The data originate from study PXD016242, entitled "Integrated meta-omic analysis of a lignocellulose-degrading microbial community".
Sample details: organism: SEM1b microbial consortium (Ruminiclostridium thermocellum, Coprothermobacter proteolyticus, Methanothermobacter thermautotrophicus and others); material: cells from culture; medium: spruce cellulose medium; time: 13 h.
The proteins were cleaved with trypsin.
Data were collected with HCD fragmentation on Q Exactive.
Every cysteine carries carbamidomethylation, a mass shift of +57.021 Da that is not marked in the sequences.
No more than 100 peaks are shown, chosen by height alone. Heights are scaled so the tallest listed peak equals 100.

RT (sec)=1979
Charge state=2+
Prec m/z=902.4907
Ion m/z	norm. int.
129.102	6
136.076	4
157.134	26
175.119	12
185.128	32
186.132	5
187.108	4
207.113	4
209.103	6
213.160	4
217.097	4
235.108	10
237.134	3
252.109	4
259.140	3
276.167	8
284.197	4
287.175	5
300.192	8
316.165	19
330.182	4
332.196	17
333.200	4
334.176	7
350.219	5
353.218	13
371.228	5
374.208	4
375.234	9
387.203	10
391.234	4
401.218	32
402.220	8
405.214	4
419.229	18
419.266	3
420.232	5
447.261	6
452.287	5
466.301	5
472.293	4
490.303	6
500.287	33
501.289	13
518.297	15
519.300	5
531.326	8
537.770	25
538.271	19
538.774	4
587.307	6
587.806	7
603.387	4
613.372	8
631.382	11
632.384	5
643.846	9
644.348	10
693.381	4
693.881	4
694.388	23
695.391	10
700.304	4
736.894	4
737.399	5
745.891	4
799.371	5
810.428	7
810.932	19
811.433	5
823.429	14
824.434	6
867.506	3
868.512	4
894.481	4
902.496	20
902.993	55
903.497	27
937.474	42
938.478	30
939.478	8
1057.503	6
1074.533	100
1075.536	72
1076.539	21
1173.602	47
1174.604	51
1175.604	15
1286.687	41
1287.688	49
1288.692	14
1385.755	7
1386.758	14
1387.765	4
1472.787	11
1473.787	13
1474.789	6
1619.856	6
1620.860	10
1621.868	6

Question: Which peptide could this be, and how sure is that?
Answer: AIFSVLVHNEYGVVTR (99%)

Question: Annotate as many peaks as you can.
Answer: 136.076 is imm Y, 157.134 is a2, 175.119 is y1, 185.128 is b2, 186.132 is b2 isotope, 187.108 is int. SV, 207.113 is int. FS-28, 213.160 is int. VL, 217.097 is int. FS-18, 235.108 is int. FS, 237.134 is int. VH, 252.109 is int. HN, 259.140 is y2-17, 276.167 is y2, 300.192 is int. SVL, 316.165 is int. FSV-18, 332.196 is b3, 333.200 is b3 isotope, 334.176 is int. FSV, 350.219 is int. LVH, 375.234 is y3, 391.234 is a4, 401.218 is b4-18, 402.220 is b4-18 isotope, 419.229 is b4, 420.232 is b4 isotope, 447.261 is int. IFSV, 490.303 is a5, 500.287 is b5-18, 501.289 is b5-18 isotope, 518.297 is b5, 519.300 is b5 isotope, 531.326 is y5, 537.770 is y9^2, 538.271 is y9^2 isotope, 538.774 is y9^2 2nd isotope, 587.307 is y10^2, 587.806 is y10^2 isotope, 603.387 is a6, 613.372 is b6-18, 631.382 is b6, 632.384 is b6 isotope, 643.846 is y11^2, 644.348 is y11^2 isotope, 693.381 is y12^2, 693.881 is y12^2 isotope, 694.388 is y6, 695.391 is y6 isotope, 736.894 is y13^2, 737.399 is y13^2 isotope, 810.428 is y14^2, 823.429 is y7, 824.434 is y7 isotope, 867.506 is b8, 868.512 is b8 isotope, 902.496 is parent^2, 937.474 is y8, 938.478 is y8 isotope, 939.478 is y8 2nd isotope, 1057.503 is y9-17, 1074.533 is y9, 1075.536 is y9 isotope, 1076.539 is y9 2nd isotope, 1173.602 is y10, 1174.604 is y10 isotope, 1175.604 is y10 2nd isotope, 1286.687 is y11, 1287.688 is y11 isotope, 1288.692 is y11 2nd isotope, 1385.755 is y12, 1472.787 is y13, 1473.787 is y13 isotope, 1474.789 is y13 2nd isotope, 1619.856 is y14, 1620.860 is y14 isotope, 1621.868 is y14 2nd isotope

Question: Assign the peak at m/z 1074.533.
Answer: mz=1074.533; ion=y9; description=the last 9 residues (HNEYGVVTR), charge 1+

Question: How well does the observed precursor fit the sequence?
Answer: From the calculated m/z, 902.4912, an error of -0.6 ppm follows.

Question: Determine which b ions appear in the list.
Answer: b2, b3, b4, b5, b6 and b8.

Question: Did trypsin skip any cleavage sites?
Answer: Zero.